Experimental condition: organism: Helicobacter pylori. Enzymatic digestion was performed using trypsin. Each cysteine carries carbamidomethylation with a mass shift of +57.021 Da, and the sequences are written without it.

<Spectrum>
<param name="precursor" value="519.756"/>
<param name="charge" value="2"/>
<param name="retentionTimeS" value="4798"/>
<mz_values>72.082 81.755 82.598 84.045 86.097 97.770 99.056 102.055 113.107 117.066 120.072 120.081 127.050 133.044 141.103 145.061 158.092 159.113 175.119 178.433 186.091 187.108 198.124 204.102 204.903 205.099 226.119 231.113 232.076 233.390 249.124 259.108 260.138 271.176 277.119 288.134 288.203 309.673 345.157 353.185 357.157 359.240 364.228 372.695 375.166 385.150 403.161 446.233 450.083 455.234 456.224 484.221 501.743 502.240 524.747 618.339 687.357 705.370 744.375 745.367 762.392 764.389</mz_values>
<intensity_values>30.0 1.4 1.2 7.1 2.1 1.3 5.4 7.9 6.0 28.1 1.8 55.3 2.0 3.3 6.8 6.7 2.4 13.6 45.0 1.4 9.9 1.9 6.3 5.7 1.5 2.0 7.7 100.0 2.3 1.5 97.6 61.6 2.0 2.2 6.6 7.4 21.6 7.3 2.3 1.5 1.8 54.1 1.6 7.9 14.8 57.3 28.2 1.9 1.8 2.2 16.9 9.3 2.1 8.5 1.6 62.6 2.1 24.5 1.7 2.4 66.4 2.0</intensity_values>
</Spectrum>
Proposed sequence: EFGSVCALR
Confidence: very strong, 99%
Next best: n/a
Molecular formula: C44H71N13O14S | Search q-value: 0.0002 | Observed mass: 1037.497 Da
What each peak is: 249.124 -> a2+, 762.392 -> y7+, 618.339 -> y5+, 259.108 -> b2-H2O+, 120.081 -> Imm-F, 359.240 -> y3+, 175.119 -> y1+, 72.082 -> Imm-V, 403.161 -> b4-H2O+, 117.066 -> int(GS-CO), 705.370 -> y6+, 288.203 -> y2+, 159.113 -> int(SV-CO), 502.240 -> y4-NH3+, 102.055 -> a1+, 372.695 -> y7-H2O++, 309.673 -> y5++, 84.045 -> Imm-E-H2O, 145.061 -> int(GS), 277.119 -> b2+, 133.044 -> Imm-C(cam), 745.367 -> y7-NH3+, 158.092 -> y1-NH3+, 232.076 -> int(CA), 345.157 -> int(CAL), 455.234 -> y8++, 271.176 -> y2-NH3+, 687.357 -> y6-H2O+, 86.097 -> Imm-L/I, 205.099 -> int(FG), 260.138 -> y4++, 127.050 -> int(GS-H2O), 446.233 -> y8-H2O++, 187.108 -> int(SV), 744.375 -> y7-H2O+